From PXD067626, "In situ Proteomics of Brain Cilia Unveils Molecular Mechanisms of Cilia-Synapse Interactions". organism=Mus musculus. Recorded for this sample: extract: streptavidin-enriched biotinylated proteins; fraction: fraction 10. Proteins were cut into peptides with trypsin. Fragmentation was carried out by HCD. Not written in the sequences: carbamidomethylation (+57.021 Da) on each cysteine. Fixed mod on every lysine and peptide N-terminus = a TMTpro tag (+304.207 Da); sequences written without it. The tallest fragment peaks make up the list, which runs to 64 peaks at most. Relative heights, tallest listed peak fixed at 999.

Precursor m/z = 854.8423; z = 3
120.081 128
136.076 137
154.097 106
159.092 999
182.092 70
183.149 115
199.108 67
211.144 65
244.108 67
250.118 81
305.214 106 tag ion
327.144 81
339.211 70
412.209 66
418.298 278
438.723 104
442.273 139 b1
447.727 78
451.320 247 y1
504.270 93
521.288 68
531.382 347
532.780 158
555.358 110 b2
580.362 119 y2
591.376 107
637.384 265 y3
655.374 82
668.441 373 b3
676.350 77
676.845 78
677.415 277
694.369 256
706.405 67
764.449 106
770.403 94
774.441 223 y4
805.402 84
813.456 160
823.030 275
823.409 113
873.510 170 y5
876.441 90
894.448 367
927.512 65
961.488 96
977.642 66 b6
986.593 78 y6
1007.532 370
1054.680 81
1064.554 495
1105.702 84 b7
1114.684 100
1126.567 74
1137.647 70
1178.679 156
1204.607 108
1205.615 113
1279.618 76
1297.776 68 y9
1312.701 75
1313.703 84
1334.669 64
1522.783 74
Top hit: HLLPLVQCPTLIVHGEK
Posterior probability: 99%
Other candidates: none in contention
Calculated mass: 2561.5013 Da; Backbone bonds with an ion: 12 of 16